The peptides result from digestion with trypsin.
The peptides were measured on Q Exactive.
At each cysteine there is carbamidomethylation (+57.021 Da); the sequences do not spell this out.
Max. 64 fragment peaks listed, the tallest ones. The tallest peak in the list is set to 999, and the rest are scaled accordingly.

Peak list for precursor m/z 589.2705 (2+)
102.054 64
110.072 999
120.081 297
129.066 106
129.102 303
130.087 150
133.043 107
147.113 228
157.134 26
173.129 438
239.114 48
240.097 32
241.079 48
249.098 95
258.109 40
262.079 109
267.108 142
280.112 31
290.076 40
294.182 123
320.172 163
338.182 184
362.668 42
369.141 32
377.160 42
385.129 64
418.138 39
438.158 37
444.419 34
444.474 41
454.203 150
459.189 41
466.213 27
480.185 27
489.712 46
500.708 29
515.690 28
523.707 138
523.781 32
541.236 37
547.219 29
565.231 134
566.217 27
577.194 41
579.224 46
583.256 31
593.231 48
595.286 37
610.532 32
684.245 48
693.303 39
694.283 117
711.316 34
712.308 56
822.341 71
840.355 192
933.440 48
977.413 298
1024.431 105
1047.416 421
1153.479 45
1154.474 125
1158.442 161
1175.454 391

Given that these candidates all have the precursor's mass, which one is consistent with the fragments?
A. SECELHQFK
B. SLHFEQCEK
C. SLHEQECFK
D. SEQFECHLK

C; SLHEQECFK. The counts of b and y ions that match are 2 for A, 4 for B, 9 for C and 1 for D.

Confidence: high
Annotated peaks:
- E immonium, 102.054
- H immonium, 110.072
- F immonium, 120.081
- y1-H2O, 129.102
- y1-NH3, 130.087
- C(cam) immonium, 133.043
- y1, 147.113
- a2, 173.129
- int. HE-CO, 239.114
- int. EQ-H2O, 240.097
- int. HE-H2O, 249.098
- int. EQ, 258.109
- int. HE, 267.108
- y2, 294.182
- b3-H2O, 320.172
- b3, 338.182
- b6++, 362.668
- int. QEC, 418.138
- y4, 583.256
- b5, 595.286
- y5-H2O, 693.303
- y5-NH3, 694.283
- y5, 711.316
- y6-H2O, 822.341
- y6, 840.355
- y7, 977.413